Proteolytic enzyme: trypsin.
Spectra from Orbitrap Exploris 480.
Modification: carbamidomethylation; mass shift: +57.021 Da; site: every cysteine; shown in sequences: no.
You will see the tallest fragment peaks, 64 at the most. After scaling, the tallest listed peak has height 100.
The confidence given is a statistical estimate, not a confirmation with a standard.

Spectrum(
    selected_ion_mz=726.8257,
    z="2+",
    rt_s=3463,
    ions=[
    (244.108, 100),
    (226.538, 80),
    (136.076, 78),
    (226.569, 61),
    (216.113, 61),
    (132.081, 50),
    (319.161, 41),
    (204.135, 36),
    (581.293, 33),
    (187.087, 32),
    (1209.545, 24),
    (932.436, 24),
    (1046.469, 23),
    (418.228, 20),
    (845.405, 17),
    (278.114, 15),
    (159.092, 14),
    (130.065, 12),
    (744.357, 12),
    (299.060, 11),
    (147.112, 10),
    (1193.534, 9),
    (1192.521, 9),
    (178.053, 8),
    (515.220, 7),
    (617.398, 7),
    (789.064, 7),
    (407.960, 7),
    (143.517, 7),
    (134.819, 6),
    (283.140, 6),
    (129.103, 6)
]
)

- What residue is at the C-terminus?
  Lysine, i.e. K.

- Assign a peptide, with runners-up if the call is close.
  - GWYNSTYYVDGK, 0.99

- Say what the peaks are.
  244.108 = b2, 136.076 = Imm-Y, 216.113 = a2, 319.161 = y3, 204.135 = y2, 581.293 = y5, 1209.545 = y10, 932.436 = y8, 1046.469 = y9, 418.228 = y4, 845.405 = y7, 278.114 = internal YN, 159.092 = Imm-W, 744.357 = y6, 147.112 = y1, 1193.534 = y10-NH3 isotope, 1192.521 = y10-NH3, 129.103 = y1-H2O

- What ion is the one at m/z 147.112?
  Ion y1 is the peak at m/z 147.112: the last residue (K), charge 1+.

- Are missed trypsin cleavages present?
  No missed sites.

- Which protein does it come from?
  EF-hand domain-containing protein (JM64_06130, A0A172T413, Fervidobacterium pennivorans), residues 161 to 172; number of other genes with the same peptide: 3.